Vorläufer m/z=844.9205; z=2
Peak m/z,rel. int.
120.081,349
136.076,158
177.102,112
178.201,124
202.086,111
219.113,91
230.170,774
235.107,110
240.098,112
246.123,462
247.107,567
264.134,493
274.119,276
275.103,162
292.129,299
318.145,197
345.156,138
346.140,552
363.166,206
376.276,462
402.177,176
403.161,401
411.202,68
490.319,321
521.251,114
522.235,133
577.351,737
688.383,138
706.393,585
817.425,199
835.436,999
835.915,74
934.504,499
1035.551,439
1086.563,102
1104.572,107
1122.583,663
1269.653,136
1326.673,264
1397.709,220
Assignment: QYAGFSTVEESNK[TMT6plex]
ID confidence: high
Molecular formula: C71[13C]4H114N17[15N]O26; Calculated mass: 1687.8256 Da; Bond coverage: 11 of 12; Protein's organism: Mus musculus; Measured neutral mass: 1687.826 Da; Residues whose order the peaks leave open: Q1-Y2
Fragment ions: 120.081 [imm F], 136.076 [imm Y], 230.170 [tag ion], 235.107 [int. YA], 264.134 [a2], 274.119 [b2-H2O], 275.103 [b2-NH3], 292.129 [b2], 345.156 [b3-H2O], 346.140 [b3-NH3], 363.166 [b3], 376.276 [y1], 402.177 [b4-H2O], 403.161 [b4-NH3], 490.319 [y2], 577.351 [y3], 688.383 [y4-H2O], 706.393 [y4], 817.425 [y5-H2O], 835.436 [y5], 835.915 [precursor-H2O++], 934.504 [y6], 1035.551 [y7], 1104.572 [y8-H2O], 1122.583 [y8], 1269.653 [y9], 1326.673 [y10], 1397.709 [y11]

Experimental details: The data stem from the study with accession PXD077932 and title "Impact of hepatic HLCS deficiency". The sample originates from Mus musculus. Experimental condition: run type: fraction series; material: liver; genotype: Hlcs floxed; time: 24 h fasted; tmt mix: eGFP-injected control and iCre-injected Hlcs liver knockout; fraction: 9. Cleaved with trypsin. Precursors were fragmented using HCD; instrument: Orbitrap Fusion Lumos.